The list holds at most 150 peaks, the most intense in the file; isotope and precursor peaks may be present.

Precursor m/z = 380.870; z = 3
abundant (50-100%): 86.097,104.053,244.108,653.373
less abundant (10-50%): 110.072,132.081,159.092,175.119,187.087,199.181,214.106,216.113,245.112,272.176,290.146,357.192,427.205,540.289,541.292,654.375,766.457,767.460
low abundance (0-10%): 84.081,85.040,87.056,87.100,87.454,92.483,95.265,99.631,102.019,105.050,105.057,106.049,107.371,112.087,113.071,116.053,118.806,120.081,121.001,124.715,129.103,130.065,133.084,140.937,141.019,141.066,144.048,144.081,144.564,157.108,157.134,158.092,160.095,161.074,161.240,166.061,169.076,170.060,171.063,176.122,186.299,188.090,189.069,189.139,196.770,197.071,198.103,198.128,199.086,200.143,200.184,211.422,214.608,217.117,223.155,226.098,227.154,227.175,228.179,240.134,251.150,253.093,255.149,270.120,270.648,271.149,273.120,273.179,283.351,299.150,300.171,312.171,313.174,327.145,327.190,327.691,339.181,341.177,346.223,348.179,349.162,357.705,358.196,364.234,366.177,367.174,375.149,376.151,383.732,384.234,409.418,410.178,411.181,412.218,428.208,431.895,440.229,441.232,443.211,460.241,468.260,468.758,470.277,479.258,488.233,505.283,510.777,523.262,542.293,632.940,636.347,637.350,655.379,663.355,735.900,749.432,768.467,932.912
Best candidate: MGWILIHDR 99%
Modified residues: none
Share of listed intensity explained: 83%
Backbone bonds with an ion: 8 of 8
Protein: Tyrosine aminotransferase (tat, A0A8P4GPP5)
Location: 347-355
Species: Dicentrarchus labrax
Neutral mass: 1139.588 Da
Order taken from the database: none
Peak labels: 86.097 imm L/I, 87.100 imm L/I M+1, 104.053 imm M, 105.057 imm M M+1, 110.072 imm H, 112.087 imm R-NH3, 157.108 y(1)-H2O, 158.092 y(1)-NH3, 159.092 imm W, 160.095 imm W M+1, 161.074 a(2), 175.119 y(1), 176.122 y(1) M+1, 189.069 b(2), 199.181 IL-CO internal, 200.184 IL-CO internal M+1, 214.106 y(3)(2+), 214.608 y(3)(2+) M+1, 216.113 GW-CO internal, 217.117 GW-CO internal M+1, 223.155 IH-CO internal, 227.175 IL internal, 228.179 IL internal M+1, 244.108 GW internal, 245.112 GW internal M+1, 251.150 IH internal, 253.093 HD internal, 270.648 y(4)(2+), 271.149 y(4)(2+) M+1, 272.176 WI-CO internal, 273.120 y(2)-NH3, 273.179 WI-CO internal M+1, 290.146 y(2), 300.171 WI internal, 327.190 y(5)(2+), 327.691 y(5)(2+) M+1, 357.192 GWI internal, 358.196 GWI internal M+1, 364.234 LIH internal, 366.177 IHD internal, 375.149 b(3), 376.151 b(3) M+1, 383.732 y(6)(2+), 384.234 y(6)(2+) M+1, 410.178 y(3)-NH3, 411.181 y(3)-NH3 M+1, 427.205 y(3), 428.208 y(3) M+1, 460.241 a(4), 468.260 y(7)-NH3(2+), 468.758 y(7)-NH3(2+) M+1, 470.277 GWIL internal, 479.258 LIHD internal, 488.233 b(4), 505.283 y(8)(2+), 523.262 y(4)-NH3, 540.289 y(4), 541.292 y(4) M+1, 542.293 y(4) M+2, 636.347 y(5)-NH3, 637.350 y(5)-NH3 M+1, 653.373 y(5), 654.375 y(5) M+1, 655.379 y(5) M+2, 749.432 y(6)-NH3, 766.457 y(6), 767.460 y(6) M+1, 768.467 y(6) M+2

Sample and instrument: Sample origin: Dicentrarchus labrax. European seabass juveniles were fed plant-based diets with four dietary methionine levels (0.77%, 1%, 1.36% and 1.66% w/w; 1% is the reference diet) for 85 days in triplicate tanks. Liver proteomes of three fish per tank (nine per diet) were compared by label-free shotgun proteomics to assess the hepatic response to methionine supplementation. Sample conditions: material: liver; time: 85 days of feeding. Proteins were cut into peptides with trypsin. What were the spectra measured on? Q Exactive.